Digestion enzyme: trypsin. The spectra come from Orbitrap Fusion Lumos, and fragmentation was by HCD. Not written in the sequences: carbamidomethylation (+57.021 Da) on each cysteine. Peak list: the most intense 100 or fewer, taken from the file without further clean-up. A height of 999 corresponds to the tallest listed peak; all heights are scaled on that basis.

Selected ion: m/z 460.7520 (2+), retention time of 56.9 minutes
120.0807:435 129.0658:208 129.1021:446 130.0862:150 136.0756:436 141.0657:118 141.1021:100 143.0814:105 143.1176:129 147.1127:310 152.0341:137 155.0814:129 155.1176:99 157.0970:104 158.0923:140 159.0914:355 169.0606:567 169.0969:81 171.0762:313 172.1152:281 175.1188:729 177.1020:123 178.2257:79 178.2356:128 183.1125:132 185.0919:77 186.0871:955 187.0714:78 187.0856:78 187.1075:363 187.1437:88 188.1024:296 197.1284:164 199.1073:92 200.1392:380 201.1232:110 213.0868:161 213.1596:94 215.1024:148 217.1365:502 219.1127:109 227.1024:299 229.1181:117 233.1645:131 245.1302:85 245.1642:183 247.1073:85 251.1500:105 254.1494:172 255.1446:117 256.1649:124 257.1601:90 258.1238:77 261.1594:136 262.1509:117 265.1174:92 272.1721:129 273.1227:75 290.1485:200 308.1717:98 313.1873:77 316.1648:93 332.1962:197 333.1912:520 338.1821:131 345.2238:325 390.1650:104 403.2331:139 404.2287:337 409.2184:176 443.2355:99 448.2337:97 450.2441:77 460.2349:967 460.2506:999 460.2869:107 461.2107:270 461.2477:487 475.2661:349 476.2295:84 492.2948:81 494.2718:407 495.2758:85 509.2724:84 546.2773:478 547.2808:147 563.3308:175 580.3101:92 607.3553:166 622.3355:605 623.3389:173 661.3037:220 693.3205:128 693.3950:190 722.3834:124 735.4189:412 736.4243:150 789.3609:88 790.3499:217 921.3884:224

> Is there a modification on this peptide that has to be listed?
Modifications to report: none.

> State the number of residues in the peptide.
Length: 8 residues.

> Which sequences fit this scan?
GQIFAAWK (0.98)

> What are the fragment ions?
120.0807 (imm. F), 129.1021 (y1-18), 130.0862 (y1-17), 147.1127 (y1), 158.0923 (a2), 159.0914 (imm. W), 169.0606 (b2-17), 186.0871 (b2), 290.1485 (internal FAA), 316.1648 (y2-17), 332.1962 (internal IFA), 333.1912 (y2), 403.2331 (internal IFAA), 404.2287 (y3), 475.2661 (y4), 476.2295 (internal FAAW), 622.3355 (y5), 623.3389 (y5 13C), 735.4189 (y6), 736.4243 (y6 13C)

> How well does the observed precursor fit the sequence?
The theoretical m/z is 460.7531, which gives an error of -2.3 ppm.